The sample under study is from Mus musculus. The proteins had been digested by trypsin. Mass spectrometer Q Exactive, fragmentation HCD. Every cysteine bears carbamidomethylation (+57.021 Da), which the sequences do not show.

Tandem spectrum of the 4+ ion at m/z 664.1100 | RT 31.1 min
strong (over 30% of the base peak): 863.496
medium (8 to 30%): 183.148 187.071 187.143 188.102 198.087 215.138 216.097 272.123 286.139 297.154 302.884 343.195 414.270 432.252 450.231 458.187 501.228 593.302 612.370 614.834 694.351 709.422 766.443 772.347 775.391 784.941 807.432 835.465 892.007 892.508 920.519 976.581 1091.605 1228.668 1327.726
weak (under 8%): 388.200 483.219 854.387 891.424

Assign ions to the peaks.
- 414.270: y4
- 612.370: y6
- 709.422: y7
- 766.443: y8
- 863.496: y9
- 432.252: y9++
- 976.581: y10
- 1091.605: y11
- 1228.668: y12
- 614.834: y12++
- 1327.726: y13
- 784.941: y15++
- 835.465: y16++
- 892.007: y17++
- 216.097: b2
- 501.228: b5
- 772.347: b8
- 198.087: b2-H2O
- 297.154: b3-H2O
- 483.219: b5-H2O
- 854.387: b9-NH3
- 188.102: a2
- 187.071: GE internal
- 187.143: IT-CO internal
- 215.138: IT internal
- 272.123: VGD internal
- 286.139: VGE internal
- 343.195: TIQ internal
- 450.231: PGPPT internal
- 892.508: y17++ isotope

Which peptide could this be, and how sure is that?
NTVGEVGDVITIQVHDIPGPPTGPIK (near certain, 99%)

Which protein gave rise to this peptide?
Titin (Ttn, A2ASS6), residues 22931 to 22956.

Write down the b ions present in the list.
b2, b5 and b8.